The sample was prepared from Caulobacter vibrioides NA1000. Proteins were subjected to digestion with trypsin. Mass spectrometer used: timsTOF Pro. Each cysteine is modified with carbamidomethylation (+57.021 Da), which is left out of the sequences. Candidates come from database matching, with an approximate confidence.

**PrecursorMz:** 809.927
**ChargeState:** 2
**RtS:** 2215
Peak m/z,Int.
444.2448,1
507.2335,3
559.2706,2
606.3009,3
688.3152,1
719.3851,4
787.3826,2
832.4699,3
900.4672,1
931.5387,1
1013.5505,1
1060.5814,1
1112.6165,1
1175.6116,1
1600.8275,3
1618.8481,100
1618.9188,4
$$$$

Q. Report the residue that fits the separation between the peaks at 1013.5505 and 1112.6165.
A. They sit 99.0660 apart, and that matches valine (V) (residue mass 99.0684).

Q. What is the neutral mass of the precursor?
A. Using (m/z − 1.00728) × 2, the mass is 1617.839 Da.

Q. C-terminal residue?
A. R (arginine).

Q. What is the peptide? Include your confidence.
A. KSDIDEVILVGGMSR
Est. probability: 0.99

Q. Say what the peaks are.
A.
507.2335: y(5)
606.3009: y(6)
719.3851: y(7)
832.4699: y(8)
931.5387: y(9)
1060.5814: y(10)
1175.6116: y(11)
444.2448: b(4)
559.2706: b(5)
688.3152: b(6)
787.3826: b(7)
900.4672: b(8)
1013.5505: b(9)
1112.6165: b(10)
1618.8481: precursor

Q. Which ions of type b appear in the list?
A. b4, b5, b6, b7, b8, b9 and b10.

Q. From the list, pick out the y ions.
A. y5, y6, y7, y8, y9, y10 and y11.